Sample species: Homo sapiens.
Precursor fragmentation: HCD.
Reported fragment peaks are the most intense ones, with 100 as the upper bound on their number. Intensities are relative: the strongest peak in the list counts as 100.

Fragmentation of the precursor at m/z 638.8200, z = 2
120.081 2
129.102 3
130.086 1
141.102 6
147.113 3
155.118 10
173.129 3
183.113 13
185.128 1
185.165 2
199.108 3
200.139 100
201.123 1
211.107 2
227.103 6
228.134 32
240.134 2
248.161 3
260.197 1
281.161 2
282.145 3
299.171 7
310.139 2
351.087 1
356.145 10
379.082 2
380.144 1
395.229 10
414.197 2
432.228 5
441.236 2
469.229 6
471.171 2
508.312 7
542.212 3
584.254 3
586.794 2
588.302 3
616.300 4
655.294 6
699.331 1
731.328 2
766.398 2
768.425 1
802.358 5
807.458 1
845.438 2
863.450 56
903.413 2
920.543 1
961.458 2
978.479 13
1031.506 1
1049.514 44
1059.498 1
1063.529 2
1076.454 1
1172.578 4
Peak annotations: Imm-F 120.081, y1-H2O 129.102, y1-NH3 130.086, y1 147.113, IA internal 185.128, PE-CO internal 199.108, a2 200.139, b2-NH3 211.107, PE internal 227.103, b2 228.134, y2 248.161, b3-H2O 281.161, b3-NH3 282.145, b3 299.171, PEE internal 356.145, y3 395.229, b4 414.197, y7++ 432.228, PEEL internal 469.229, DPEE internal 471.171, y4 508.312, PEELF internal 616.300, y6 766.398, y7-H2O 845.438, y7 863.450, y8-NH3 961.458, y8 978.479, y9-H2O 1031.506, y9 1049.514
Candidate: NIADPEELFTK
Confidence in the match: fairly high, 90%
PTMs: none
Precursor mass error: -7.2 ppm
Bond coverage: 8 of 10
Protein match: Serine/threonine-protein kinase 26 (STK26, Q9P289)
Location: 16-26
Taxon: Homo sapiens
Precursor neutral mass: 1275.625 Da